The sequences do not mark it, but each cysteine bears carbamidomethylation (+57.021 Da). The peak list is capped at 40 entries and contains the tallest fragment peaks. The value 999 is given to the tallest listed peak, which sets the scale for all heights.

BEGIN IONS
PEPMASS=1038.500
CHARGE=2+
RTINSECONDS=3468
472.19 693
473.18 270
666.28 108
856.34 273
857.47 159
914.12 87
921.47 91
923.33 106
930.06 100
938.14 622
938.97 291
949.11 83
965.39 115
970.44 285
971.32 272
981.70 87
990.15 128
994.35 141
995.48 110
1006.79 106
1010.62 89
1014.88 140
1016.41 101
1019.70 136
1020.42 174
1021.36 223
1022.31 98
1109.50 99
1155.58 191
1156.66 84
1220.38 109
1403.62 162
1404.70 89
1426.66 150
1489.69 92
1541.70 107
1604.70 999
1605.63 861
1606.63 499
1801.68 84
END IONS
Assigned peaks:
- 472.19: y4
- 856.34: y7 +RLD
- 1155.58: y10 +LAD
- 938.14: y17^2
- 1220.38: b12
- 1489.69: b14 +RL
- 1604.70: b15 +D
- 965.39: b18^2 +PVE
- 1016.41: b10-H2O
- 473.18: y4 isotope
- 857.47: y7 isotope
- 1156.66: y10 isotope
- 1605.63: b15 isotope
Best hit: SNPGESSFDLADRLDPVEK
Certainty: probable, 90%
Other candidates: none
Calculated monoisotopic mass: 2074.9807 Da
Share of listed intensity explained: 53%
Bonds covered: 6 of 18
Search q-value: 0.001
Source protein: Extracellular superoxide dismutase [Cu-Zn] (Sod3, O09164)
Taxon: Mus musculus
Precursor neutral mass: 2074.985 Da
Stretches of unproven order: S1-N2, P3-D9, L10-D12, R13-L14, P16-E18

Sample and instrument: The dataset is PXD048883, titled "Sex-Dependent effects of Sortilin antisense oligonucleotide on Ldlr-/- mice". The sample is from Mus musculus. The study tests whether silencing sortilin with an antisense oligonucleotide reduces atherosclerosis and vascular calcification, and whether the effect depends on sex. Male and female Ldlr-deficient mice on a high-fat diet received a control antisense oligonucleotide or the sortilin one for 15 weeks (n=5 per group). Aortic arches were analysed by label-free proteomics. The sample: material: aortic arch; genotype: Ldlr knockout; medium: high-fat diet; time: 15 weeks of treatment; treatment: control antisense oligonucleotide (ASO-CT). Digestion was done with trypsin. Which instrument and fragmentation? Orbitrap Fusion Lumos and CID. Fragment masses are of low resolution, good to about 0.5 m/z.